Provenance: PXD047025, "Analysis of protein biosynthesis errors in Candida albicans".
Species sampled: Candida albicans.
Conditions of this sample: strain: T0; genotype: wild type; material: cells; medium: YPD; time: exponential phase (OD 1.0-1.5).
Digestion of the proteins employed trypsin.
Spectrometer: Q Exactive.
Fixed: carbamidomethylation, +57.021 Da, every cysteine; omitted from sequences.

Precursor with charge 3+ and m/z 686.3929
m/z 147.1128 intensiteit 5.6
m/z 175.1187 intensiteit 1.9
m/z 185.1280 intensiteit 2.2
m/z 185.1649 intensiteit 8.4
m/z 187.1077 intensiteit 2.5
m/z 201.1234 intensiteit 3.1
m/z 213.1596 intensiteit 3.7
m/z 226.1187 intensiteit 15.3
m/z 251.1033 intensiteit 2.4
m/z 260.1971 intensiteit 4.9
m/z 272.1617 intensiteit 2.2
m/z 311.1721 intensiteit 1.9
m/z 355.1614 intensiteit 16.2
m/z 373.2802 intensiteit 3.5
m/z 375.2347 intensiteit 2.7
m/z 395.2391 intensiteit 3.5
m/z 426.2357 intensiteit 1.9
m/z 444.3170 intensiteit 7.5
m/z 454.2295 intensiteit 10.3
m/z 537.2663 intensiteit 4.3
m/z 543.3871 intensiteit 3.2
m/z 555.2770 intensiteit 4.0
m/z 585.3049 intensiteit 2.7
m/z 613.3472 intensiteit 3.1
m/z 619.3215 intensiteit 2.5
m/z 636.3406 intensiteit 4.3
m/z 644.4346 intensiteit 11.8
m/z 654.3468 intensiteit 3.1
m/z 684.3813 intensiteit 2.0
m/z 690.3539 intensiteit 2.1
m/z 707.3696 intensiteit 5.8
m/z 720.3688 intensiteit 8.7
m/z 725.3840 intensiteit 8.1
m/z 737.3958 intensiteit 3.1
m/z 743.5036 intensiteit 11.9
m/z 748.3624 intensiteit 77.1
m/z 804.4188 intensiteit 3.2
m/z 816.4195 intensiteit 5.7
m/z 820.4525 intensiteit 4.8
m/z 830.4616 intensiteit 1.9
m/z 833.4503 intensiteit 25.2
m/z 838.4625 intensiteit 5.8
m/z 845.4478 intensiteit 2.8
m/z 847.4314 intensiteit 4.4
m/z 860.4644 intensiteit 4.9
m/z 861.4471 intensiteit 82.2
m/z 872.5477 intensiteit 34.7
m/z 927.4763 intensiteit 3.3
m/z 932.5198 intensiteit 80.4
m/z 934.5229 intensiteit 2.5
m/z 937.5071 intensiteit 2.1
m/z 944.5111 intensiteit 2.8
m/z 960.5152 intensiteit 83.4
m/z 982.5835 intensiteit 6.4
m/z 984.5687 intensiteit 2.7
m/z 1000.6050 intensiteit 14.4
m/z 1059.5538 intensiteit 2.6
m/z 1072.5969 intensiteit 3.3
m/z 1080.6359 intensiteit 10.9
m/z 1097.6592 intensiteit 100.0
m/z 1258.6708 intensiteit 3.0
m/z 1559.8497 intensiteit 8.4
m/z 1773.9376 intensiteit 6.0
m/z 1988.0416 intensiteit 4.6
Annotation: 147.11 is y1 +K, 260.20 is y2 +L, 373.28 is y3 +L, 444.32 is y4 +A, 543.39 is y5 +V, 644.43 is y6 +T, 743.50 is y7 +V, 872.55 is y8 +E, 1000.61 is y9 +Q, 1097.66 is y10 +P, 619.32 is b5, 748.36 is b6 +E, 861.45 is b7 +I, 960.52 is b8 +V, 707.37 is b12^2, 1080.64 is y10-NH3, 720.37 is a6, 833.45 is a7, 932.52 is a8, 185.13 is int AL, 185.16 is int IV-CO, 201.12 is int VT, 213.16 is int IV, 226.12 is int PQ, 272.16 is int TVA, 355.16 is int PQE, 454.23 is int VPQE, 555.28 is int PQEVT, 654.35 is int PQEVTV
Matches:
  YIREGEIVPQEVTVALLK (prob. 99%)
Formula: C94H157N23O28 | Intensity explained: 83% | Bonds covered: 13 of 17 | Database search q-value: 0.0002 | Species: Candida albicans | Neutral mass: 2056.157 Da | Residues whose order the peaks leave open: Y1-G5